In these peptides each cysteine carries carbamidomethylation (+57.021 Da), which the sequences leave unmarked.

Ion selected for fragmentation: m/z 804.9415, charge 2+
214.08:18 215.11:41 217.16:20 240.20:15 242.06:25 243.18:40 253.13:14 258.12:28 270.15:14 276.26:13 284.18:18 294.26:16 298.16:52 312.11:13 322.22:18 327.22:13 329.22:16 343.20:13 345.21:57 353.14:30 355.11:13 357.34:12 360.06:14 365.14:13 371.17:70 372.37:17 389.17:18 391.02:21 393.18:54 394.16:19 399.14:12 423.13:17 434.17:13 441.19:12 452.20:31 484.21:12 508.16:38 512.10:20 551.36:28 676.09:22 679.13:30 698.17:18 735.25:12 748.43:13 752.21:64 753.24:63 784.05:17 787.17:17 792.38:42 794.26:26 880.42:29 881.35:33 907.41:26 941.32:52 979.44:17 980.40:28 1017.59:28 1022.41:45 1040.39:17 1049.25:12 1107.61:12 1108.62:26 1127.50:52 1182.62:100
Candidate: LTSSLQVKPFDFAR (0.99)
Molecular formula: C74H117N19O21; Precursor error: +0.8 ppm; Matched intensity: 24%; Bonds covered: 9 of 13; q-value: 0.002; Neutral mass: 1607.868 Da; Stretches of unproven order: P9-F10, F12-R14
Fragment annotation: 215.11 -> b2; 284.18 -> b3-H2O; 371.17 -> b4-H2O; 389.17 -> b4; 393.18 -> y3; 394.16 -> y3+i; 484.21 -> b5-H2O; 508.16 -> y4; 748.43 -> y13²⁺; 752.21 -> y6; 880.42 -> y7; 979.44 -> y8; 1107.61 -> y9

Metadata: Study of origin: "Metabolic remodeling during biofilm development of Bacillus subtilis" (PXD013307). This one is from Bacillus subtilis subsp. subtilis NCIB 3610 = ATCC 6051 = DSM 10. Conditions of this sample: strain: NCIB 3610; material: pellicle biofilm cells; time: 28 h. Protease used: trypsin. Peptide fragmentation: HCD. Expect fragment mass errors of up to 0.5 m/z.